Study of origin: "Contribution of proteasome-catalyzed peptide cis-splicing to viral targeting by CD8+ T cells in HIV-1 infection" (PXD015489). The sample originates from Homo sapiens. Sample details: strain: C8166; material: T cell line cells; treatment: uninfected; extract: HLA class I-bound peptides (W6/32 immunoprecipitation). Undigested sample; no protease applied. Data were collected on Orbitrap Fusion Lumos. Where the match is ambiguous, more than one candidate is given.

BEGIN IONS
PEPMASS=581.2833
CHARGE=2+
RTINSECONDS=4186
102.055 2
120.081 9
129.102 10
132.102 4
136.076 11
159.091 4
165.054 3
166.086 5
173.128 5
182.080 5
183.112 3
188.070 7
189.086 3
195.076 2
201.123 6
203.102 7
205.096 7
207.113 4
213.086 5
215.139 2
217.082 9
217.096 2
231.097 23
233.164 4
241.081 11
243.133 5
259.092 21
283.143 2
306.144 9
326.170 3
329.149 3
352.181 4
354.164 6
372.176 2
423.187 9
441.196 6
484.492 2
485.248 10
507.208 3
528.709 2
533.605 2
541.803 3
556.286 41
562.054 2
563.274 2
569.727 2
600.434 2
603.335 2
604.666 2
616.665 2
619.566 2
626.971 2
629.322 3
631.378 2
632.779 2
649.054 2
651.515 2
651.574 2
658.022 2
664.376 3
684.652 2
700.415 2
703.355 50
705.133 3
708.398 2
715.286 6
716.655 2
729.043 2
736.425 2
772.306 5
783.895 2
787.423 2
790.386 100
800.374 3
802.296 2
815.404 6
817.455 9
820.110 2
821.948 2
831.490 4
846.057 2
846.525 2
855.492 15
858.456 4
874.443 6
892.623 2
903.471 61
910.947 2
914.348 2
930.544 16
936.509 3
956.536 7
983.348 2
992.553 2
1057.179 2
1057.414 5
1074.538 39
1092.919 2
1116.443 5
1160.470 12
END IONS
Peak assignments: 790.386 y(6), 903.471 y(7), 703.355 y(5), 556.286 y(4), 231.097 a(2), 259.092 b(2), 136.076 imm Y, 241.081 b(2)-H2O, 485.248 y(3), 306.144 internal SFA, 120.081 imm F, 441.196 b(4)-H2O, 354.164 b(3)-H2O, 815.404 b(7)-H2O, 201.123 internal LS, 173.128 internal LS-CO, 166.086 y(1), 243.133 internal EL, 352.181 y(5)²⁺, 329.149 y(2), 183.112 internal LS-H2O, 102.055 a(1), 215.139 internal EL-CO, 372.176 b(3)
Candidate: EELSFARYF 99%
Monoisotopic mass: 1160.5502 Da
Error: +1.6 ppm
Share of listed intensity explained: 56%
Cleavages seen: 7 of 8
Source protein: Frizzled-3 (FZD3, Q9NPG1)
Residues: 197-205
Species: Homo sapiens
Precursor neutral mass: 1160.552 Da
Stretches of unproven order: none